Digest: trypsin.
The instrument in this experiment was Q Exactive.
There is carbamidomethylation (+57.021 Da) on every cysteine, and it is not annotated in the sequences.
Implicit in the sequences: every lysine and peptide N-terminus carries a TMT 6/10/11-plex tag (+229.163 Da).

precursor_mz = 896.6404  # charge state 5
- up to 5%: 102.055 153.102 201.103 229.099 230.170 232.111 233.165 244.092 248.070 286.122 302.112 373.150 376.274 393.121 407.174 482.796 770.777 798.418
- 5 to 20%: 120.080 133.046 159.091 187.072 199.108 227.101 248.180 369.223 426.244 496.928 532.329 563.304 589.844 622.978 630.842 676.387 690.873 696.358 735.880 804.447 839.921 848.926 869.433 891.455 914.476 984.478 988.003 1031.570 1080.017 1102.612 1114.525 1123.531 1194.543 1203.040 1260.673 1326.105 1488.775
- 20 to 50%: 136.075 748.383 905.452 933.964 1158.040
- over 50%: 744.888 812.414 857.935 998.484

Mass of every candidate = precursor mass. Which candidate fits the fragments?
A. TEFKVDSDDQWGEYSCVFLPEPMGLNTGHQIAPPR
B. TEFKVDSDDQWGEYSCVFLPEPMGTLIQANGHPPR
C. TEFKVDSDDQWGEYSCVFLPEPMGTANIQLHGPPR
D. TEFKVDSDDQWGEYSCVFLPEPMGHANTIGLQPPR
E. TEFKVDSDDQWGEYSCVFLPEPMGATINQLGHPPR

Final answer: C, TEFKVDSDDQWGEYSCVFLPEPMGTANIQLHGPPR.

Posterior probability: 0.99
Identified fragments: 998.484 = b13++ | 744.888 = y14++ | 857.935 = y16++ | 812.414 = b10++ | 905.452 = b11++ | 136.075 = immonium Y | 933.964 = b12++ | 748.383 = b9++ | 1080.017 = b14++ | 426.244 = y4+ | 589.844 = b6++ | 120.080 = immonium F | 227.101 = int. PE | 735.880 = y14-H2O++ | 914.476 = y17++ | 988.003 = y18++ | 1123.531 = b15++ | 690.873 = b8++ | 159.091 = immonium W | 1260.673 = y12+ | 1114.525 = b15-H2O++ | 804.447 = y7+ | 1488.775 = y14+ | 563.304 = y5+ | 630.842 = y12++ | 199.108 = int. PE-CO | 369.223 = y3+ | 848.926 = y16-H2O++ | 1031.570 = y9+ | 496.928 = y14+++ | 1102.612 = y10+ | 1194.543 = b16-H2O++ | 532.329 = b5++ | 676.387 = y6+ | 187.072 = int. GE | 696.358 = y13++ | 482.796 = b4++ | 230.170 = intact tag | 201.103 = int. PM-CO | 373.150 = int. WGE | 407.174 = int. CVF | 102.055 = immonium E | 229.099 = int. PM | 248.070 = int. SC | 244.092 = int. DQ | 286.122 = int. PMG